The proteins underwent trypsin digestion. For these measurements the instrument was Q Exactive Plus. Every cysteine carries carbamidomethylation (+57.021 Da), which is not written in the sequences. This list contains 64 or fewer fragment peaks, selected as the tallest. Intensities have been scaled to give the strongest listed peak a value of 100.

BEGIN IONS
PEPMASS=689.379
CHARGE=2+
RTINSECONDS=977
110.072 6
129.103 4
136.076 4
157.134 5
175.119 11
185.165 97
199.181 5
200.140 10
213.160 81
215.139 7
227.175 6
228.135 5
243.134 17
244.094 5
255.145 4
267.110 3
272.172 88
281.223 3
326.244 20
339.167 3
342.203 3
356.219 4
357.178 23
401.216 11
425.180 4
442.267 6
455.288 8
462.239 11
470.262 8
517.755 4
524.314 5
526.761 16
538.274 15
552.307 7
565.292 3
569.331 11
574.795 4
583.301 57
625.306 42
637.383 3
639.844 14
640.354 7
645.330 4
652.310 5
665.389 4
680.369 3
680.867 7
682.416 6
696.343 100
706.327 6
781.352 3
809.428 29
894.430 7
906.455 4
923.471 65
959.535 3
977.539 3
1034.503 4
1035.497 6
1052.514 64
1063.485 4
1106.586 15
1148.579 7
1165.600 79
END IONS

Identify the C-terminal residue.
Arginine, written R.

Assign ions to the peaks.
y1	175.119
y2	272.172
y3	401.216
y4	538.274
y5	625.306
y6	696.343
y7	809.428
y8	923.471
y8++	462.239
y9	1052.514
y9++	526.761
y10	1165.600
y10++	583.301
y11++	639.844
b2	213.160
b3	326.244
b4	455.288
b5	569.331
b6	682.416
b9	977.539
b10	1106.586
y2-NH3	255.145
y9-H2O	1034.503
y9-NH3	1035.497
y9-H2O++	517.755
y10-NH3	1148.579
y10-NH3++	574.795
b5-NH3	552.307
b6-NH3	665.389
b9-H2O	959.535
a2	185.165
parent-H2O++	680.369
parent-NH3++	680.867
internal-IL-CO	199.181
internal-NI-CO	200.140
internal-LE-CO	215.139
internal-IL	227.175
internal-NI	228.135
internal-LE	243.134
internal-EN	244.094
internal-HE	267.110
internal-LEN-H2O	339.167
internal-ILE	356.219
internal-LEN	357.178
internal-ASHE	425.180
internal-ILEN	470.262
Imm-H	110.072

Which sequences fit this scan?
VILENIASHEPR, 99%

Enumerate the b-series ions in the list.
b2, b3, b4, b5, b6, b9 and b10.